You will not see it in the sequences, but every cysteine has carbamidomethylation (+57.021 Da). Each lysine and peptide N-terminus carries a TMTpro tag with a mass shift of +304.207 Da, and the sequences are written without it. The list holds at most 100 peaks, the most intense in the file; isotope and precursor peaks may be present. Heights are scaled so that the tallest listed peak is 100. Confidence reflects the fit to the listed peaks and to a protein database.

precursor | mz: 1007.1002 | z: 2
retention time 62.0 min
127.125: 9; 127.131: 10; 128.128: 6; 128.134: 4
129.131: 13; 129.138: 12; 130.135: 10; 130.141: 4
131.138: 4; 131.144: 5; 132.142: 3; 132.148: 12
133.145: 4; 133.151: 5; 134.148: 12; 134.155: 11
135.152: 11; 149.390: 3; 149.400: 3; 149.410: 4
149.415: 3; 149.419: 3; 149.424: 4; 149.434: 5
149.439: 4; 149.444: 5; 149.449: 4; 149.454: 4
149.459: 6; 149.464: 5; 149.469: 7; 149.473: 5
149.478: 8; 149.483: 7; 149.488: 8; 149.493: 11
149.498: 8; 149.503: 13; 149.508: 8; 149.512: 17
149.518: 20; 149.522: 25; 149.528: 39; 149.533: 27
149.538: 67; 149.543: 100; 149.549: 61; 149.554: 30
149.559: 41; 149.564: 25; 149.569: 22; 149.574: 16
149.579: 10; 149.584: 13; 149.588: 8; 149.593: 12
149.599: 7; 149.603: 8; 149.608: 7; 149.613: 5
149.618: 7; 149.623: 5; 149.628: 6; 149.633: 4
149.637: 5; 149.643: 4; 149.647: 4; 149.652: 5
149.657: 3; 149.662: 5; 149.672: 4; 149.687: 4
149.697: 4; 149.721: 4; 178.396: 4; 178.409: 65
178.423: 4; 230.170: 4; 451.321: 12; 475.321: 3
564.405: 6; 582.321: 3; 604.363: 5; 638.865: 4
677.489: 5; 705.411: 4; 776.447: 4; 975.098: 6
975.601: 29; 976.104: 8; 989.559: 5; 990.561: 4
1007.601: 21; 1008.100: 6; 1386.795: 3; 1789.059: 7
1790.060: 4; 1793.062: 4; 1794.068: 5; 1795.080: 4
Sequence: GIETAGGVM(+15.99)TVLIK - 0.90
Theoretical neutral mass: 2012.1837 Da
Explained intensity: 17%
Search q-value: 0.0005
Organism: Homo sapiens
Neutral mass: 2012.186 Da
Order taken from the database: G1-I2, G6-V8, M9-V11
Fragment matches: 127.125 is reporter | 127.131 is reporter | 128.128 is reporter | 128.134 is reporter | 129.131 is reporter | 129.138 is reporter | 130.135 is reporter | 130.141 is reporter | 131.138 is reporter | 131.144 is reporter | 132.142 is reporter | 132.148 is reporter | 133.145 is reporter | 133.151 is reporter | 134.148 is reporter | 134.155 is reporter | 135.152 is reporter | 451.321 is y1 | 475.321 is b2 | 564.405 is y2 | 604.363 is b3 | 677.489 is y3 | 705.411 is b4 | 776.447 is b5 | 975.098 is precursor-CH4SO++ | 989.559 is b8 | 990.561 is b8 isotope

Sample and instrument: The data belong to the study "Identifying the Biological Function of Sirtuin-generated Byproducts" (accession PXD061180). Organism(s): Homo sapiens. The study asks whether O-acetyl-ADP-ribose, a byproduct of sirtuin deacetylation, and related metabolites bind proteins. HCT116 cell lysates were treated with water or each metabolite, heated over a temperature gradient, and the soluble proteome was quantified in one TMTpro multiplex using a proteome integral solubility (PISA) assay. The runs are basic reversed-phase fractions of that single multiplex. Digest: trypsin. The instrument was Orbitrap Fusion Lumos, and the fragmentation method was HCD.